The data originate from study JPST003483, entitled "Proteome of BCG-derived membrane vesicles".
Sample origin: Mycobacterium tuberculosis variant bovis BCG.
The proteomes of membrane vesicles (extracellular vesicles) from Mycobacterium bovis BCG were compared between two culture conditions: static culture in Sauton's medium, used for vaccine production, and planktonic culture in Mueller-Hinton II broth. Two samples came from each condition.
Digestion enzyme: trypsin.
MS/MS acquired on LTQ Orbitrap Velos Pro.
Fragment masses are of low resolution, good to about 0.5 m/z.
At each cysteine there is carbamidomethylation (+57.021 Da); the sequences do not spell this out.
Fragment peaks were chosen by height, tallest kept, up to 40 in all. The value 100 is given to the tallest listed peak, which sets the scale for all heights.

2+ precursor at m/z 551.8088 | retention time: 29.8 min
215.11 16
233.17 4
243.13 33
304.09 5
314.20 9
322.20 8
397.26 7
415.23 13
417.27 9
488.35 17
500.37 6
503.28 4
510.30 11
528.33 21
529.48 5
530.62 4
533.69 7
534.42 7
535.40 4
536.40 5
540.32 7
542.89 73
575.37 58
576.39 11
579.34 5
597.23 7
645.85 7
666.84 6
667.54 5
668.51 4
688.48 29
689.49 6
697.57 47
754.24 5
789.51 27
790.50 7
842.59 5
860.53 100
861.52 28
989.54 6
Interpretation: IEATLSALER
Chance of being right: 99%
Elemental formula: C47H83N13O17; Monoisotopic mass: 1101.6030 Da; Intensity explained: 79%; Bond coverage: 8 of 9; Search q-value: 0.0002; From protein: Sensor-type histidine kinase PrrB (prrB, P9WGK7); Protein positions: 280-289; Organism: Mycobacterium tuberculosis; Neutral mass: 1101.603 Da
Fragment matches:
- 860.53: y8+
- 542.89: precursor-H2O++
- 575.37: y5+
- 243.13: b2+
- 688.48: y6+
- 861.52: y8+ M+1
- 789.51: y7+
- 528.33: b5+
- 488.35: y4+
- 215.11: a2+
- 415.23: b4+
- 510.30: b5-H2O+
- 576.39: y5+ M+1
- 417.27: y3+
- 314.20: b3+
- 397.26: b4-H2O+
- 790.50: y7+ M+1
- 689.49: y6+ M+1
- 500.37: a5+
- 989.54: y9+
- 529.48: b5+ M+1
- 842.59: y8-H2O+
- 304.09: y2+